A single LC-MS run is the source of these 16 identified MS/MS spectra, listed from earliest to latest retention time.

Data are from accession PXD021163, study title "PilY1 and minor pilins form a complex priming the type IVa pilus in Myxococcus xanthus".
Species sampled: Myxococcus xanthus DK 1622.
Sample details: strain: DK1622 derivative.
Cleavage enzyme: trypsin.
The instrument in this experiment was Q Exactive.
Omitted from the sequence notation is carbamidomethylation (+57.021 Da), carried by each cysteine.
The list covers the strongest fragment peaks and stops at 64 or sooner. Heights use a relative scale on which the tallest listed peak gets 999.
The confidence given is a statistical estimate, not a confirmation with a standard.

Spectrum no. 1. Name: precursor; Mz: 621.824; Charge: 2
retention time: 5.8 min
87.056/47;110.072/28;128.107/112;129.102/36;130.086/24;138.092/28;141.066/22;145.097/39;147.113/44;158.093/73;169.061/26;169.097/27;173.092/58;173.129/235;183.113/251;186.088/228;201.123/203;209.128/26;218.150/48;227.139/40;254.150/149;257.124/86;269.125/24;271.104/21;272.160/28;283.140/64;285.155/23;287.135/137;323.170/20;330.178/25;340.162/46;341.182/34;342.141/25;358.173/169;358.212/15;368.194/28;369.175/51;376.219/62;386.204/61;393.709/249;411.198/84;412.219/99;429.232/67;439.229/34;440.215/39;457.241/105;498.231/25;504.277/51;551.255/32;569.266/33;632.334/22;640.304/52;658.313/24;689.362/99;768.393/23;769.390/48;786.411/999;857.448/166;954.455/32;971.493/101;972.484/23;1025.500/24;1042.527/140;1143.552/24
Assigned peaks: 147.11 is y1 | 218.15 is y2 | 376.22 is y4 | 504.28 is y5 | 632.33 is y6 | 689.36 is y7 | 786.41 is y8 | 393.71 is y8++ | 857.45 is y9 | 429.23 is y9++ | 971.49 is y10 | 1042.53 is y11 | 201.12 is b2 | 272.16 is b3 | 386.20 is b4 | 457.24 is b5 | 1025.50 is b11 | 129.10 is y1-H2O | 130.09 is y1-NH3 | 358.21 is y4-H2O | 768.39 is y8-H2O | 769.39 is y8-NH3 | 183.11 is b2-H2O | 254.15 is b3-H2O | 368.19 is b4-H2O | 369.18 is b4-NH3 | 439.23 is b5-H2O | 440.22 is b5-NH3 | 173.13 is a2 | 145.10 is internal TA-CO | 158.09 is internal AN-CO | 169.10 is internal AP | 173.09 is internal TA | 186.09 is internal AN | 257.12 is internal QQ | 269.13 is internal TAN-H2O | 283.14 is internal NAP | 287.14 is internal TAN | 340.16 is internal NAPG | 358.17 is internal TANA | 411.20 is internal PGQQ | 498.23 is internal PGQQS | 569.27 is internal PGQQSA | 87.06 is immonium N
Peptide candidates:
#1 VTANAPGQQSAAK [0.99]
Backbone bonds with an ion: 10 of 12; Source protein: Serine/threonine protein kinase (MXAN_4700, Q1D3A7); Measured neutral mass: 1241.633 Da

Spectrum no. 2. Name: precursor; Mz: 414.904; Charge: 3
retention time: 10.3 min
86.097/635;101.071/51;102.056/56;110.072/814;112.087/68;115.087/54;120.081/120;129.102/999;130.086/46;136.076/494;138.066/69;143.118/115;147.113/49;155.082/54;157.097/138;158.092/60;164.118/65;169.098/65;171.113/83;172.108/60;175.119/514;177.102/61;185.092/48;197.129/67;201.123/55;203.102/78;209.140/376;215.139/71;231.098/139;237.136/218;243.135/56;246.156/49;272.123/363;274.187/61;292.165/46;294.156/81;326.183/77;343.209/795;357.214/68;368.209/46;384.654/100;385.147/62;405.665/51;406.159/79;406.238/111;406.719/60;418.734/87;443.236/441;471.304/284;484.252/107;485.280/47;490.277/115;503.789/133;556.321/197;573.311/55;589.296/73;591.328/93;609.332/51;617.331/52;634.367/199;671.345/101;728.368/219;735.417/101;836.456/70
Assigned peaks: 175.12 is y1 | 246.16 is y2 | 343.21 is y3 | 172.11 is y3++ | 471.30 is y4 | 634.37 is y5 | 735.42 is y6 | 368.21 is y6++ | 836.46 is y7 | 418.73 is y7++ | 503.79 is y9++ | 237.14 is b2 | 294.16 is b3 | 609.33 is b6 | 158.09 is y1-NH3 | 326.18 is y3-NH3 | 490.28 is b5-H2O | 591.33 is b6-H2O | 209.14 is a2 | 129.10 is internal VG-CO | 143.12 is internal GL-CO | 157.10 is internal VG | 169.10 is internal PA | 171.11 is internal GL | 185.09 is internal TT-H2O | 197.13 is internal LT-H2O | 203.10 is internal TT | 215.14 is internal LT | 292.17 is internal YK | 86.10 is immonium L/I | 110.07 is immonium H | 112.09 is immonium R-NH3 | 136.08 is immonium Y
Peptide candidates:
#1 HVGLTTYKPAR [0.99]
Backbone bonds with an ion: 9 of 10; Source protein: YtxH domain-containing protein (MXAN_3758, Q1D5Y3); Measured neutral mass: 1241.690 Da

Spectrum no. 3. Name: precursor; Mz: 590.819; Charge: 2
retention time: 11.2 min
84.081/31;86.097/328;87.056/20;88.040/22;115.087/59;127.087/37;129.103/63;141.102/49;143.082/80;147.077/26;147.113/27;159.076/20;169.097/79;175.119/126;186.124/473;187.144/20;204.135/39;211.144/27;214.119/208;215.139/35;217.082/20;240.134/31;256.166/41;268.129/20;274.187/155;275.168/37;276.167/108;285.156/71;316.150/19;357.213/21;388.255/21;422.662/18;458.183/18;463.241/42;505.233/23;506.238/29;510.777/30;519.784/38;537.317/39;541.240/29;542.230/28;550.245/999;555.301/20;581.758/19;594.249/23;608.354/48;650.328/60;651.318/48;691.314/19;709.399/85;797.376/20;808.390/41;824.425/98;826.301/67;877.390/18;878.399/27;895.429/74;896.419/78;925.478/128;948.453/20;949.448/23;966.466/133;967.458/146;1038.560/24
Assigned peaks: 147.11 is y1 | 537.32 is y4 | 608.35 is y5 | 709.40 is y6 | 824.43 is y7 | 925.48 is y8 | 463.24 is y8++ | 1038.56 is y9 | 519.78 is y9++ | 555.30 is y10++ | 143.08 is b2 | 256.17 is b3 | 357.21 is b4 | 129.10 is y1-H2O | 510.78 is y9-H2O++ | 115.09 is a2 | 84.08 is immonium K-NH3 | 86.10 is immonium L/I | 88.04 is immonium D
Peptide candidates:
#1 AALTDTAAYRK [0.99]
Backbone bonds with an ion: 8 of 10; Source protein: Outer membrane protein beta-barrel domain-containing protein (MXAN_5809, Q1D077); Measured neutral mass: 1179.623 Da

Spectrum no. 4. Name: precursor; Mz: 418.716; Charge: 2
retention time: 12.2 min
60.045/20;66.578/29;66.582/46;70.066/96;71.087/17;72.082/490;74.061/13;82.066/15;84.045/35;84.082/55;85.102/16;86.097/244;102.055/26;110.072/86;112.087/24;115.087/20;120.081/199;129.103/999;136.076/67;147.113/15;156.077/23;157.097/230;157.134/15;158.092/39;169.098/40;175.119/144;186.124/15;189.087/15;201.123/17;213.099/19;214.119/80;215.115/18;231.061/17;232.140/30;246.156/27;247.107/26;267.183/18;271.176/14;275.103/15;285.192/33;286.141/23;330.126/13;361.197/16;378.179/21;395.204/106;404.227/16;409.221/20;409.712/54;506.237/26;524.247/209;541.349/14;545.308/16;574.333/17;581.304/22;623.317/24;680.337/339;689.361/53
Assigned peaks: 175.12 is y1 | 232.14 is y2 | 395.20 is y3 | 524.25 is y4 | 623.32 is y5 | 680.34 is y6 | 157.10 is b2 | 214.12 is b3 | 158.09 is y1-NH3 | 215.12 is y2-NH3 | 378.18 is y3-NH3 | 506.24 is y4-H2O | 129.10 is a2 | 186.12 is a3 | 409.71 is prec-H2O++ | 286.14 is internal GVE | 72.08 is immonium V | 84.05 is immonium E-H2O | 102.06 is immonium E | 112.09 is immonium R-NH3 | 136.08 is immonium Y
Peptide candidates:
#1 GVGVEYGR [0.99]
Backbone bonds with an ion: 6 of 7; Source protein: PEGA domain-containing protein (MXAN_4589, Q1D3L6); Measured neutral mass: 835.417 Da

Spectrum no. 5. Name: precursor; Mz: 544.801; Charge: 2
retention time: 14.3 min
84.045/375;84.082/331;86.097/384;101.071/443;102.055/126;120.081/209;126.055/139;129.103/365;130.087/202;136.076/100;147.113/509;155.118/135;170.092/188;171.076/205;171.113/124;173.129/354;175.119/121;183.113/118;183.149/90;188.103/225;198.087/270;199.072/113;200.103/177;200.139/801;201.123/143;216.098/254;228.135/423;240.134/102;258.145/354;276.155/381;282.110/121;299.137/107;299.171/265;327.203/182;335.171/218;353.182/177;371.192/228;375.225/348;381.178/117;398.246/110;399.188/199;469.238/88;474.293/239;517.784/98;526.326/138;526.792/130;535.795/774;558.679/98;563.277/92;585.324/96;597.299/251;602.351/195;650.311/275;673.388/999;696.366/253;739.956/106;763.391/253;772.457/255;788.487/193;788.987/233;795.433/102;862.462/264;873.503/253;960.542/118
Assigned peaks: 147.11 is y1 | 276.16 is y2 | 375.23 is y3 | 474.29 is y4 | 602.35 is y5 | 673.39 is y6 | 772.46 is y7 | 873.50 is y8 | 960.54 is y9 | 216.10 is b2 | 129.10 is y1-H2O | 130.09 is y1-NH3 | 258.15 is y2-H2O | 585.32 is y5-NH3 | 198.09 is b2-H2O | 199.07 is b2-NH3 | 299.14 is b3-H2O | 399.19 is b4-NH3 | 469.24 is b5-H2O | 597.30 is b6-H2O | 696.37 is b7-H2O | 795.43 is b8-H2O | 101.07 is a1 | 188.10 is a2 | 535.80 is prec-H2O++ | 171.11 is internal VA | 173.13 is internal TV-CO | 183.11 is internal TV-H2O | 200.10 is internal AQ | 200.14 is internal QV-CO | 201.12 is internal TV | 228.14 is internal QV | 299.17 is internal VAQ | 327.20 is internal QVV | 84.05 is immonium E-H2O | 84.08 is immonium K-NH3 | 102.06 is immonium E
Peptide candidates:
#1 QSTVAQVVEK [0.99]
Backbone bonds with an ion: 9 of 9; Source protein: ATP synthase subunit alpha (atpA, Q1CWT2); Measured neutral mass: 1087.587 Da

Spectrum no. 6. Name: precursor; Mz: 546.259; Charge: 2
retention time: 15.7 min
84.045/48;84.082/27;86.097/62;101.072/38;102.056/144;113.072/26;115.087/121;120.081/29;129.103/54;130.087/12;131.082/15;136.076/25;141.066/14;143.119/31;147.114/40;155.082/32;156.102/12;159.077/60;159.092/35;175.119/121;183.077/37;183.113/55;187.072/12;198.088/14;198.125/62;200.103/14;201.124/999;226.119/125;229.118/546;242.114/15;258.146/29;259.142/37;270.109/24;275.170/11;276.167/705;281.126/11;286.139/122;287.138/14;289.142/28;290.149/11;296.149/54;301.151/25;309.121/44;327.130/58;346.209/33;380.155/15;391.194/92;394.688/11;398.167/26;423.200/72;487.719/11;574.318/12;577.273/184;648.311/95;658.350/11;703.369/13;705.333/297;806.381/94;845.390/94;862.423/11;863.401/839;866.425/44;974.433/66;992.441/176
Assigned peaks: 175.12 is y1 | 276.17 is y2 | 391.19 is y3 | 577.27 is y4 | 648.31 is y5 | 705.33 is y6 | 806.38 is y7 | 863.40 is y8 | 992.44 is y9 | 229.12 is b2 | 286.14 is b3 | 259.14 is y2-NH3 | 394.69 is y7-H2O++ | 845.39 is y8-H2O | 423.20 is y8-H2O++ | 974.43 is y9-H2O | 487.72 is y9-H2O++ | 201.12 is a2 | 258.15 is a3 | 131.08 is internal GT-CO | 141.07 is internal GT-H2O | 159.08 is internal GT | 187.07 is internal EG | 287.14 is internal GTGA | 84.05 is immonium E-H2O | 102.06 is immonium E | 159.09 is immonium W
Peptide candidates:
#1 VEGTGAWDTR [0.99]
Backbone bonds with an ion: 9 of 9; Source protein: PorV/PorQ family protein (MXAN_1424, Q1DCE2); Measured neutral mass: 1090.503 Da

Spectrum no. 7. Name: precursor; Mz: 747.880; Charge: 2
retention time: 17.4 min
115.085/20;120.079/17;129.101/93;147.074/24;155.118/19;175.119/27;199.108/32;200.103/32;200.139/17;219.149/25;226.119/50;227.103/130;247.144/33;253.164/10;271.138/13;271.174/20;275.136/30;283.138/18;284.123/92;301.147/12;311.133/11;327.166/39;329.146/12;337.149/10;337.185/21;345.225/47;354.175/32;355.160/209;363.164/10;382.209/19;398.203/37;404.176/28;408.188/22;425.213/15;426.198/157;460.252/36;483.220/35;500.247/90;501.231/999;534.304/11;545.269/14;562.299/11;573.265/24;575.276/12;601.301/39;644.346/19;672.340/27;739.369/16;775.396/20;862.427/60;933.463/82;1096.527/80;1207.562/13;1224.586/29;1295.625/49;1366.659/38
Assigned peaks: 175.12 is y1 | 345.23 is y3 | 460.25 is y4 | 575.28 is y5 | 775.40 is y7 | 862.43 is y8 | 933.46 is y9 | 1096.53 is y10 | 1224.59 is y11 | 1295.63 is y12 | 1366.66 is y13 | 200.14 is b2 | 271.17 is b3 | 562.30 is b5 | 1207.56 is y11-NH3 | 253.16 is b3-H2O | 382.21 is b4-NH3 | 545.27 is b5-NH3 | 534.30 is a5 | 739.37 is prec-NH3++
Peptide candidates:
#1 KAAQYASSIDDVAR [0.99]
Backbone bonds with an ion: 11 of 13; Source protein: Peptidase M1 membrane alanine aminopeptidase domain-containing protein (MXAN_3159, Q1D7L1); Measured neutral mass: 1493.745 Da

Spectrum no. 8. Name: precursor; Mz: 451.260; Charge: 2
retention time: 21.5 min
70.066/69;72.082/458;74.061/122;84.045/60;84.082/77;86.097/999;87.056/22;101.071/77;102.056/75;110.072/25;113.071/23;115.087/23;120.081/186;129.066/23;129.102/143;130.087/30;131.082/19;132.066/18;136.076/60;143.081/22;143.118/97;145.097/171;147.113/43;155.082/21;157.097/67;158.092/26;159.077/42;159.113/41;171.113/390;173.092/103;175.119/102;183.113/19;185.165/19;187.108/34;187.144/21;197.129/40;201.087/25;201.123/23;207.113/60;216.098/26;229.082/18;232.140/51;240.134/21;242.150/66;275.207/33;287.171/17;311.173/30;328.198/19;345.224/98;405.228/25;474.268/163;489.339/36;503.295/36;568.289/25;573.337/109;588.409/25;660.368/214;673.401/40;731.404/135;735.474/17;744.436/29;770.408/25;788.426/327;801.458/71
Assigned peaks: 175.12 is y1 | 232.14 is y2 | 345.22 is y3 | 474.27 is y4 | 573.34 is y5 | 287.17 is y5++ | 660.37 is y6 | 731.40 is y7 | 788.43 is y8 | 171.11 is b2 | 242.15 is b3 | 158.09 is y1-NH3 | 328.20 is y3-NH3 | 770.41 is y8-H2O | 311.17 is b4-H2O | 143.12 is a2 | 101.07 is internal GA-CO | 129.07 is internal GA | 131.08 is internal AS-CO | 159.08 is internal AS | 159.11 is internal SV-CO | 187.11 is internal SV | 216.10 is internal GAS | 72.08 is immonium V | 84.05 is immonium E-H2O | 86.10 is immonium L/I | 102.06 is immonium E
Peptide candidates:
#1 LGASVELGR [0.99]
Backbone bonds with an ion: 8 of 8; Source protein: TonB-dependent receptor (MXAN_6579, Q1CY23); Measured neutral mass: 900.505 Da

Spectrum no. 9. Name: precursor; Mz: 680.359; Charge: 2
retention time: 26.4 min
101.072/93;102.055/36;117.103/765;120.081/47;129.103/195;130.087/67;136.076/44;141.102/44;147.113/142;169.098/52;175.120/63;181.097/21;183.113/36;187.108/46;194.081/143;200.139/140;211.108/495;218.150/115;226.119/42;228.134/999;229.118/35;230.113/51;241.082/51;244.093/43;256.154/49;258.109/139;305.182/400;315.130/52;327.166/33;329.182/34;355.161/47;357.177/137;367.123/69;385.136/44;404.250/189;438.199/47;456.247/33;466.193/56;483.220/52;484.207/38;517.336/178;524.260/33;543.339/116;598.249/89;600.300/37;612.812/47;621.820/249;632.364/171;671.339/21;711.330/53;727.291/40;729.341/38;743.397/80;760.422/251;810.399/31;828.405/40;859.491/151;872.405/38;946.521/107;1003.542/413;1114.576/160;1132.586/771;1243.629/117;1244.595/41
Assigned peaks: 147.11 is y1 | 218.15 is y2 | 305.18 is y3 | 404.25 is y4 | 517.34 is y5 | 632.36 is y6 | 760.42 is y7 | 859.49 is y8 | 946.52 is y9 | 1003.54 is y10 | 1132.59 is y11 | 228.13 is b2 | 357.18 is b3 | 600.30 is b6 | 129.10 is y1-H2O | 130.09 is y1-NH3 | 743.40 is y7-NH3 | 1114.58 is y11-H2O | 1243.63 is y12-NH3 | 621.82 is y12-H2O++ | 211.11 is b2-NH3 | 483.22 is b5-H2O | 484.21 is b5-NH3 | 711.33 is b7-NH3 | 200.14 is a2 | 329.18 is a3 | 169.10 is internal SV-H2O | 187.11 is internal SV | 229.12 is internal DL | 230.11 is internal QE-CO | 244.09 is internal QD | 258.11 is internal QE | 315.13 is internal QEG | 456.25 is internal VQDL | 101.07 is immonium Q | 102.06 is immonium E
Peptide candidates:
#1 VQEGSVQDLVSAK [0.99]
Backbone bonds with an ion: 11 of 12; Source protein: PilH (pilH, O30385); Measured neutral mass: 1358.703 Da

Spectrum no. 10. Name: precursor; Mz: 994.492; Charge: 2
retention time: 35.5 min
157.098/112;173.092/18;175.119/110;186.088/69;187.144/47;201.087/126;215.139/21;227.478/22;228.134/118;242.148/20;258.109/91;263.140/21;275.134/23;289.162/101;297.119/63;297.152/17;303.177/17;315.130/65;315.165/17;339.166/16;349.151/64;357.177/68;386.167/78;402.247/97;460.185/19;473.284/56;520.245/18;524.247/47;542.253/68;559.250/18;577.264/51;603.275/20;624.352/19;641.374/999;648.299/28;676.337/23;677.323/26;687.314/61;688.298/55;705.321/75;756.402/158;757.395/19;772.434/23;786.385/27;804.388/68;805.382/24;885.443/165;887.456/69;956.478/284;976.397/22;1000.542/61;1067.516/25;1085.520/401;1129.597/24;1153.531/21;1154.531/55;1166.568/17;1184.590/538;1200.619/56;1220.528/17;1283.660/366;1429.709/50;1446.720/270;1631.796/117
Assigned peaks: 175.12 is y1 | 289.16 is y2 | 402.25 is y3 | 473.28 is y4 | 641.37 is y6 | 756.40 is y7 | 885.44 is y8 | 956.48 is y9 | 1085.52 is y10 | 1184.59 is y11 | 1283.66 is y12 | 1446.72 is y13 | 1631.80 is y15 | 157.10 is b2 | 228.13 is b3 | 357.18 is b4 | 542.25 is b6 | 705.32 is b7 | 804.39 is b8 | 624.35 is y6-NH3 | 1067.52 is y10-H2O | 339.17 is b4-H2O | 524.25 is b6-H2O | 687.31 is b7-H2O | 688.30 is b7-NH3 | 786.39 is b8-H2O | 677.32 is a7 | 173.09 is internal AE-CO | 186.09 is internal GQ | 201.09 is internal AE | 258.11 is internal AEG | 263.14 is internal YV | 297.12 is internal EGQ-H2O | 315.13 is internal EGQ | 349.15 is internal GQY | 386.17 is internal AEGQ
Peptide candidates:
#1 GVAEGQYVVEAEDPAALNR [0.99]
Backbone bonds with an ion: 15 of 18; Source protein: ABC transporter, ATP-binding protein (MXAN_4102, Q1D4Z3); Measured neutral mass: 1986.969 Da

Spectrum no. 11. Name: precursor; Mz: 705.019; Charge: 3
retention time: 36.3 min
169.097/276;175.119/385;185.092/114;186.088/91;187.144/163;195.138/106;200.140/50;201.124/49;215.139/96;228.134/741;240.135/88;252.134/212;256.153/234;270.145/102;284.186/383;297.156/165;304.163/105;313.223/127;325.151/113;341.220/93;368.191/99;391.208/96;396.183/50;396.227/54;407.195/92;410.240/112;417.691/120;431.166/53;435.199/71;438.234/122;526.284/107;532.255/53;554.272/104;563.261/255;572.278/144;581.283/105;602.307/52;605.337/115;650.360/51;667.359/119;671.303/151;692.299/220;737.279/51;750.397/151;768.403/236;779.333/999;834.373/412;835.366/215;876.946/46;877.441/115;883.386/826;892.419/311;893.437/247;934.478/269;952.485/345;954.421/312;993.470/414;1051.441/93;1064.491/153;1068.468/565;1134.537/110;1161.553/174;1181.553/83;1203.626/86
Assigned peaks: 175.12 is y1 | 304.16 is y2 | 435.20 is y3 | 563.26 is y4 | 692.30 is y5 | 779.33 is y6 | 892.42 is y7 | 993.47 is y8 | 1064.49 is y9 | 1161.55 is y10 | 581.28 is y10++ | 554.27 is b5 | 667.36 is b6 | 768.40 is b7 | 952.49 is b9 | 572.28 is y10-H2O++ | 750.40 is b7-H2O | 934.48 is b9-H2O | 1203.63 is b12-H2O | 602.31 is b12-H2O++ | 252.13 is internal PAT-H2O | 270.15 is internal PAT | 391.21 is internal PGHV | 605.34 is internal PGHVLT
Peptide candidates:
#1 YPGHVLTPSPATLSEQMER [0.99]
Backbone bonds with an ion: 13 of 18; Source protein: Phage tail sheath protein (MXAN_4494, Q1D3W0); Measured neutral mass: 2112.035 Da

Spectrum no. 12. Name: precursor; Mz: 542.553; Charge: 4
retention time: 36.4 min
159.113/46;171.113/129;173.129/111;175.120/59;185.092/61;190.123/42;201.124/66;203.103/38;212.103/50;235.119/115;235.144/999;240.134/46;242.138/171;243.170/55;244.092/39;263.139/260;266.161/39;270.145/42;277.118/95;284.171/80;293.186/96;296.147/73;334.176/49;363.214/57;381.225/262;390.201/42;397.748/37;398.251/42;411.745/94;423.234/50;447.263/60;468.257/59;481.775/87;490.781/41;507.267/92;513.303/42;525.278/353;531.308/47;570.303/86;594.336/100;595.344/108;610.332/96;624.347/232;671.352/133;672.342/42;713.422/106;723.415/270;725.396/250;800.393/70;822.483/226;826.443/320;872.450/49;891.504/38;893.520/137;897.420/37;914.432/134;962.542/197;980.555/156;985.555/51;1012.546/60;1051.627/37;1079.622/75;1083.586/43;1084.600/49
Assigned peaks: 284.17 is y2 | 381.23 is y3 | 468.26 is y4 | 525.28 is y5 | 624.35 is y6 | 725.40 is y7 | 826.44 is y8 | 1012.55 is y10 | 1083.59 is y11 | 263.14 is b2 | 334.18 is b3 | 985.56 is b9 | 266.16 is y2-H2O | 363.21 is y3-H2O | 507.27 is y5-H2O | 235.14 is a2 | 171.11 is internal VA | 173.13 is internal VT-CO | 185.09 is internal SP | 201.12 is internal VT | 203.10 is internal TT | 235.12 is internal PH | 398.25 is internal AAVR
Peptide candidates:
#1 YVAAVRPDLVASVTTVGSPHK [0.99]
Backbone bonds with an ion: 12 of 20; Source protein: Lactonizing lipase (MXAN_5522, Q1D108); Measured neutral mass: 2166.183 Da

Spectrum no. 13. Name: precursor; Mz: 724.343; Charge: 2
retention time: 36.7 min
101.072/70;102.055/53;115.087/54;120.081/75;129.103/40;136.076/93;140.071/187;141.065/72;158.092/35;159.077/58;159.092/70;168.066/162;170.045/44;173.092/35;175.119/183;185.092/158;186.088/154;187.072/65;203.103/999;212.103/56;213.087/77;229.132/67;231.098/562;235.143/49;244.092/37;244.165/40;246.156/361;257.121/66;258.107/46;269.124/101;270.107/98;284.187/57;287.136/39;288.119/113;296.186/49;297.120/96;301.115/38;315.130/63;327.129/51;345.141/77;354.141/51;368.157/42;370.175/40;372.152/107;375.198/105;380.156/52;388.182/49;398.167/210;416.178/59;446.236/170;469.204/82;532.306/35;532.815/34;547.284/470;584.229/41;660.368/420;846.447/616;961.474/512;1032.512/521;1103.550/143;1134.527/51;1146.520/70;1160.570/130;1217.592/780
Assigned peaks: 175.12 is y1 | 246.16 is y2 | 375.20 is y3 | 446.24 is y4 | 547.28 is y5 | 660.37 is y6 | 846.45 is y7 | 961.47 is y8 | 1032.51 is y9 | 1103.55 is y10 | 1160.57 is y11 | 1217.59 is y12 | 231.10 is b2 | 288.12 is b3 | 345.14 is b4 | 416.18 is b5 | 158.09 is y1-NH3 | 229.13 is y2-NH3 | 213.09 is b2-H2O | 270.11 is b3-H2O | 327.13 is b4-H2O | 398.17 is b5-H2O | 469.20 is b6-H2O | 584.23 is b7-H2O | 203.10 is a2 | 388.18 is a5 | 159.08 is internal EG-CO | 173.09 is internal TA | 186.09 is internal GGA | 187.07 is internal EG | 244.09 is internal EGG | 258.11 is internal AAD | 315.13 is internal EGGA | 102.06 is immonium E | 159.09 is immonium W
Peptide candidates:
#1 TEGGAADWLTAEAR [0.99]
Backbone bonds with an ion: 12 of 13; Source protein: TonB-dependent receptor (MXAN_0518, Q1DEY6); Measured neutral mass: 1446.671 Da

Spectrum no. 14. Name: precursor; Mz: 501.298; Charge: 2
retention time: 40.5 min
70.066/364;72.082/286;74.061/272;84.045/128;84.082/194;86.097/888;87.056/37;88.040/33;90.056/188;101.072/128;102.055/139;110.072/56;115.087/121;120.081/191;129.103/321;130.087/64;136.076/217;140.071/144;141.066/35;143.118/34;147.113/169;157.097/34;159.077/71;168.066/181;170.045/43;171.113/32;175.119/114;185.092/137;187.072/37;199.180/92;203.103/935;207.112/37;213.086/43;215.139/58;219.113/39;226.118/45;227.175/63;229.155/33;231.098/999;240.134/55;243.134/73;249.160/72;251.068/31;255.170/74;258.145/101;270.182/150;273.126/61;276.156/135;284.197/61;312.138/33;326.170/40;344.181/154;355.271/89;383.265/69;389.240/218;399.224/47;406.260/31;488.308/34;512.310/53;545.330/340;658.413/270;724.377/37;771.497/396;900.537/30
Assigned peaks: 147.11 is y1 | 276.16 is y2 | 389.24 is y3 | 488.31 is y4 | 545.33 is y5 | 658.41 is y6 | 771.50 is y7 | 900.54 is y8 | 231.10 is b2 | 344.18 is b3 | 129.10 is y1-H2O | 130.09 is y1-NH3 | 258.15 is y2-H2O | 213.09 is b2-H2O | 326.17 is b3-H2O | 74.06 is a1 | 203.10 is a2 | 143.12 is internal LG-CO | 157.10 is internal GV | 171.11 is internal LG | 199.18 is internal LL-CO | 215.14 is internal EL-CO | 227.18 is internal LL | 243.13 is internal EL | 270.18 is internal LGV | 284.20 is internal LLG | 383.27 is internal LLGV | 399.22 is internal GVLE | 72.08 is immonium V | 84.05 is immonium E-H2O | 84.08 is immonium K-NH3 | 86.10 is immonium L/I | 102.06 is immonium E
Peptide candidates:
#1 TELLGVLEK [0.99]
Backbone bonds with an ion: 8 of 8; Source protein: Uncharacterized protein (MXAN_0193, Q1DFU8); Measured neutral mass: 1000.581 Da

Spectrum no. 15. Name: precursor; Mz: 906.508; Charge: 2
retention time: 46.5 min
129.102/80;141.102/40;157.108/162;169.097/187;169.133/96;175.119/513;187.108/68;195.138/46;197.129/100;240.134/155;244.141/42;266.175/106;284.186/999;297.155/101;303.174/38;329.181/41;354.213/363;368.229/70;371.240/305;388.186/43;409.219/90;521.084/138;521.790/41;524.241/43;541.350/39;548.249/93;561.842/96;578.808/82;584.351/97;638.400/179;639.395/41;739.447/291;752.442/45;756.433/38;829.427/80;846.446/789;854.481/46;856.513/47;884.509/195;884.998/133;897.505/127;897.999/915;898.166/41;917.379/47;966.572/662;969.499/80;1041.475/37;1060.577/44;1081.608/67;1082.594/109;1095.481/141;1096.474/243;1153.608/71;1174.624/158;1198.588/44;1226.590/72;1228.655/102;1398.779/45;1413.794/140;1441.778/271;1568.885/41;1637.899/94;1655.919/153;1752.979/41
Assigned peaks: 175.12 is y1 | 371.24 is y3 | 541.35 is y5 | 638.40 is y6 | 752.44 is y7 | 966.57 is y9 | 1081.61 is y10 | 1228.66 is y11 | 1398.78 is y13 | 756.43 is y14++ | 1568.89 is y15 | 1655.92 is y16 | 244.14 is b2 | 584.35 is b6 | 846.45 is b8 | 1060.58 is b10 | 1174.62 is b11 | 1441.78 is b14 | 1637.90 is b16 | 157.11 is y1-H2O | 354.21 is y3-NH3 | 829.43 is b8-NH3 | 521.79 is b10-H2O++ | 578.81 is b11-H2O++ | 1413.79 is a14 | 897.51 is prec-H2O++ | 898.00 is prec-NH3++ | 141.10 is internal PA-CO | 169.10 is internal PA | 169.13 is internal VP-CO | 197.13 is internal VP | 329.18 is internal ITN
Peptide candidates:
#1 RSGIAVFDITNPAVPVR [0.99]
Backbone bonds with an ion: 12 of 16; Source protein: Lipoprotein (MXAN_2423, Q1D9N0); Measured neutral mass: 1811.001 Da

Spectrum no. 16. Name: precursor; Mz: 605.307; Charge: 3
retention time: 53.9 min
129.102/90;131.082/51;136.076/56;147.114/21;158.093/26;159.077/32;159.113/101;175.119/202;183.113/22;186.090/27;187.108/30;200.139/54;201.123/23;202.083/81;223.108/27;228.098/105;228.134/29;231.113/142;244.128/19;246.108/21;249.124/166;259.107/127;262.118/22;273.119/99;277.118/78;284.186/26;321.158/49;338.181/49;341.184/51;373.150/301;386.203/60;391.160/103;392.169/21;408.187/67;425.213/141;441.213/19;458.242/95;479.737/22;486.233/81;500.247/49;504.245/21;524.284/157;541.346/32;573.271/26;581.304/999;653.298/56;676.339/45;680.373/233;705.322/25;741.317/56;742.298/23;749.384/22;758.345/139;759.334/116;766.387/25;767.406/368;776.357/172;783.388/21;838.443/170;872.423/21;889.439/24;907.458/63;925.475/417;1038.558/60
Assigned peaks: 175.12 is y1 | 338.18 is y2 | 425.21 is y3 | 524.28 is y4 | 581.30 is y5 | 680.37 is y6 | 767.41 is y7 | 838.44 is y8 | 925.48 is y9 | 1038.56 is y10 | 277.12 is b2 | 391.16 is b3 | 504.25 is b4 | 705.32 is b6 | 776.36 is b7 | 889.44 is b8 | 158.09 is y1-NH3 | 321.16 is y2-NH3 | 408.19 is y3-NH3 | 907.46 is y9-H2O | 259.11 is b2-H2O | 373.15 is b3-H2O | 486.23 is b4-H2O | 573.27 is b5-H2O | 758.35 is b7-H2O | 759.33 is b7-NH3 | 872.42 is b8-NH3 | 249.12 is a2 | 131.08 is internal SA-CO | 159.08 is internal SA | 159.11 is internal SV-CO | 183.11 is internal IS-H2O | 187.11 is internal SV | 200.14 is internal NI-CO | 201.12 is internal IS | 202.08 is internal SN | 228.10 is internal SAS-H2O | 228.13 is internal NI | 244.13 is internal SVG | 246.11 is internal SAS | 262.12 is internal FN | 273.12 is internal SNA | 386.20 is internal ISNA | 136.08 is immonium Y
Peptide candidates:
#1 EFNISNALSASVGVSYR [0.99]
Backbone bonds with an ion: 14 of 16; Measured neutral mass: 1812.899 Da